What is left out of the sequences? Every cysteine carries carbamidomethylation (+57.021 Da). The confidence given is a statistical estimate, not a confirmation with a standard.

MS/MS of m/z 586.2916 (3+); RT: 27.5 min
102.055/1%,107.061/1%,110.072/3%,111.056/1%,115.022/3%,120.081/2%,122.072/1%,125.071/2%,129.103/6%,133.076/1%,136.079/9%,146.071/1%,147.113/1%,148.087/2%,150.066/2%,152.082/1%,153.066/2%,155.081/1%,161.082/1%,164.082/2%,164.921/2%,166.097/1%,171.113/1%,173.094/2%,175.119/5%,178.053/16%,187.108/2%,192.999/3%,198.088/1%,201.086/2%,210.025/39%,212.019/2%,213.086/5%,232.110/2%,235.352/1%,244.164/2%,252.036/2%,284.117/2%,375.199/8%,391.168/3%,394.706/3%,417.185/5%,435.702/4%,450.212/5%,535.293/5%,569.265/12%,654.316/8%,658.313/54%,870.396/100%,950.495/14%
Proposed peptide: KHSPPSGPVPDAPDAER, probability 0.90
Monoisotopic mass: 1755.8540 Da
Bonds covered: 6 of 16
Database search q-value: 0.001
Measured neutral mass: 1755.853 Da
Residues whose order the peaks leave open: K1-P4, P5-P8, P10-D11, A12-D14, A15-E16
Peaks accounted for: immonium E 102.055 | immonium H 110.072 | b2-NH3++ 125.071 | internal-GP 155.081 | internal-AE-CO 173.094 | y1 175.119 | internal-AE 201.086 | internal-PD 213.086 | y3 375.199 | b8++ 394.706 | y8++ 435.702 | y5-H2O 569.265 | y13++ 654.316 | y6 658.313 | y8 870.396

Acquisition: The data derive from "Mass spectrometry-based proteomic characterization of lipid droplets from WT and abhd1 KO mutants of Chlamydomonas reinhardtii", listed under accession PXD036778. Organism of origin: Chlamydomonas reinhardtii. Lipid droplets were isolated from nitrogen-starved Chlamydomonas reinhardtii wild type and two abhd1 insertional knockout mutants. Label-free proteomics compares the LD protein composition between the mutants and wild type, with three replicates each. For digestion, trypsin was used. Mass spectrometer used: Q Exactive HF.